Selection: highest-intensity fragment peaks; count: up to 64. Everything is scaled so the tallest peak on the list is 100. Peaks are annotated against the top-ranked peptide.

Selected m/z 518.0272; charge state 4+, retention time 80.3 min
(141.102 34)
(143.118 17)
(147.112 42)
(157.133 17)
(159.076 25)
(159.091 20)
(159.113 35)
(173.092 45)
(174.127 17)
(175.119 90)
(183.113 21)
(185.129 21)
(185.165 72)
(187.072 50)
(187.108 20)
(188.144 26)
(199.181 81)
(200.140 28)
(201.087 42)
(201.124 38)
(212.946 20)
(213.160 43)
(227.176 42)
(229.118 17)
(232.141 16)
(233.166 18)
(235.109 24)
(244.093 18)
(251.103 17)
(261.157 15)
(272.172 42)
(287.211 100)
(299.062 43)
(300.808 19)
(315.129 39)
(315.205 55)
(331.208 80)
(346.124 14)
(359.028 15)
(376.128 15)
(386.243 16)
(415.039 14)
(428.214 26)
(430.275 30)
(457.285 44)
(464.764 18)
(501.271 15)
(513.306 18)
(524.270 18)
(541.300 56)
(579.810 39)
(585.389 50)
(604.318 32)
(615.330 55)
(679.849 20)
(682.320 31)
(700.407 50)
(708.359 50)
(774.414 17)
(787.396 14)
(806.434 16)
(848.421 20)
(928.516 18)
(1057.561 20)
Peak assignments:
175.119  y(1) +R
272.172  y(2) +P
457.285  y(4) +GK
585.389  y(5) +K
700.407  y(6) +D
928.516  y(8) +DI
464.764  y(8)(2+)
1057.561  y(9) +E
579.810  y(10)(2+) +T
615.330  y(11)(2+) +A
679.849  y(12)(2+) +E
708.359  y(13)(2+) +G
227.176  b(2) +IL
541.300  b(5) +AEN
524.270  b(5)-17
199.181  a(2)
513.306  a(5)
315.129  internal-AEN
346.124  internal-TED
428.214  internal-LAEN
Ranked matches:
#1 ILAENLGEATEDIDKGKPR - 0.99
Monoisotopic mass: 2068.0800 Da; Mass error: -0.2 ppm; Explained intensity: 38%; Bond coverage: 13 of 18; From protein: Vacuolar protein sorting 13 homolog C (Vps13c, A0A8I5ZMR7); Taxon: Rattus norvegicus; Measured neutral mass: 2068.080 Da; Residues the ladder does not order: A3-N5, D12-I13, G16-K17

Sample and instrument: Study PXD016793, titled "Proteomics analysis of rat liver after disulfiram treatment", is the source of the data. Taxon: Rattus norvegicus. Conditions of this sample: strain: Sprague-Dawley; material: liver; treatment: none (standard diet alone); dose: 0 mg/kg body weight; medium: standard diet; time: 12 weeks. Proteins were cut into peptides with trypsin. Mass spectrometer Q Exactive, fragmentation HCD.